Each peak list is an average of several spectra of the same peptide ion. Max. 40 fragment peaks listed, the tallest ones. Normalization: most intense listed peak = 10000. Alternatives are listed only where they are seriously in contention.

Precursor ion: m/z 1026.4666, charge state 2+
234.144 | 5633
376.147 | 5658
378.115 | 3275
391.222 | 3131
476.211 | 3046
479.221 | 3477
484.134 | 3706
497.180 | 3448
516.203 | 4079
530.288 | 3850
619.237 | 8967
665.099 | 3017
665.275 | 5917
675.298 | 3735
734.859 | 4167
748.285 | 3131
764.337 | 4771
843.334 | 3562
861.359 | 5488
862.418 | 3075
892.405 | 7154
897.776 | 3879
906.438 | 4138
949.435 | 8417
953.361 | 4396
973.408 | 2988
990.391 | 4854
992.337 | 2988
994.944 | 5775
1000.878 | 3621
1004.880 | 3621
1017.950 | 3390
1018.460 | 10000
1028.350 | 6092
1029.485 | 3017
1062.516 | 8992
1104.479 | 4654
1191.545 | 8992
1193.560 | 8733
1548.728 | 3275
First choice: VM(ox)EGADEIEIGQVDC(cam)GVSK
Probability correct: 99%
Close rivals: nothing close
Modifications: oxidation on M2 and carbamidomethylation on C15; Molecular formula: C83H138N22O34S2; Matched intensity: 45%; Bond coverage: 11 of 18; Residues whose order the peaks leave open: V1-E3, G4-A5, D14-V17, S18-K19
Peak labels:
mz,ion
234.144,y2
376.147,b3
619.237,b6
665.275,y6
748.285,b7
764.337,y7
843.334,b8-H2O
861.359,b8
892.405,y8
949.435,y9
990.391,b9
1017.950,precursor-NH3(2+)
1062.516,y10
1191.545,y11
1548.728,y14

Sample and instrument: The sample was sourced from Zea mays. Method used for fragmentation: CID.